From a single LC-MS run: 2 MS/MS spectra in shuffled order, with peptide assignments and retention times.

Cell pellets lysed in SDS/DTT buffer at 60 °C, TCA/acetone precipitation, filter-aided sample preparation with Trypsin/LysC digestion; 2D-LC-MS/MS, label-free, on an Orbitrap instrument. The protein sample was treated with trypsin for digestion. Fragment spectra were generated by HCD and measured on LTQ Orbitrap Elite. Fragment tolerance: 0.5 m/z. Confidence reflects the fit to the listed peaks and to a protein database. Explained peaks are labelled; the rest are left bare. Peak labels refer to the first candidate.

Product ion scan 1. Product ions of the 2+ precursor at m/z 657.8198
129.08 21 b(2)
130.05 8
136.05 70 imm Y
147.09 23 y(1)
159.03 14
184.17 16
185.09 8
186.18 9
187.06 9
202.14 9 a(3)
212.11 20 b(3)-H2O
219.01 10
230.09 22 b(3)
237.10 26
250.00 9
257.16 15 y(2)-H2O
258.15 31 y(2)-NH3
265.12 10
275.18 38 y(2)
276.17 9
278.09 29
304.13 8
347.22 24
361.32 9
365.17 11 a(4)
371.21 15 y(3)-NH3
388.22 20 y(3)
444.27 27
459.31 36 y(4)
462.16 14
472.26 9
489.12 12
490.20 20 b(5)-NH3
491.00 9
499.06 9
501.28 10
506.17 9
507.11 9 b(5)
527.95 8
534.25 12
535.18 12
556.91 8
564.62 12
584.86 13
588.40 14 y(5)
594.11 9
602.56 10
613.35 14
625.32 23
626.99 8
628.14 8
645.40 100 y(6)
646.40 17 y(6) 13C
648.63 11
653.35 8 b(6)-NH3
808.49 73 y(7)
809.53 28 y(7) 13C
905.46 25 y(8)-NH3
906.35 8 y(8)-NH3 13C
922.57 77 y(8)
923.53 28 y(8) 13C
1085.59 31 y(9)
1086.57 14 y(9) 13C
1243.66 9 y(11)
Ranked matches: {"AGTYNYGEALQK": 0.99}
tR = 21.3 min

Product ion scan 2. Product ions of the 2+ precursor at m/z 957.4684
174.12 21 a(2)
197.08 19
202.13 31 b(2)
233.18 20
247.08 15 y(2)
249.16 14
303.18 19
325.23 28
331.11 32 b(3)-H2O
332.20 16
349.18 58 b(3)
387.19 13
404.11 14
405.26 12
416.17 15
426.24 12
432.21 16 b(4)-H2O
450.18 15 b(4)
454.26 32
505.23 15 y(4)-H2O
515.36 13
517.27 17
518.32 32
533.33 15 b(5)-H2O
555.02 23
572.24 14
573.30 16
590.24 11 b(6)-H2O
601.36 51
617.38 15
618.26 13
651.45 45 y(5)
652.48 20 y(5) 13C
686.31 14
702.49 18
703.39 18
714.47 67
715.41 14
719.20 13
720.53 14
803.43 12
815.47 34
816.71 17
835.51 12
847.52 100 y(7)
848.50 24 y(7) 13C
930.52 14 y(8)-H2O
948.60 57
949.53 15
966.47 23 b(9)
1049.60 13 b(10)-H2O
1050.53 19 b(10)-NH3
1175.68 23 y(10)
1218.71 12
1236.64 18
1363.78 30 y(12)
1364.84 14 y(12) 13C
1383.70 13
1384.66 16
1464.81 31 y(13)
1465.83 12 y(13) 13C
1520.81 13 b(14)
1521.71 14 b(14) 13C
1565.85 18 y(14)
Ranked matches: {"NSFTTGMNITPVKEFID": 0.99}
tR = 50.2 min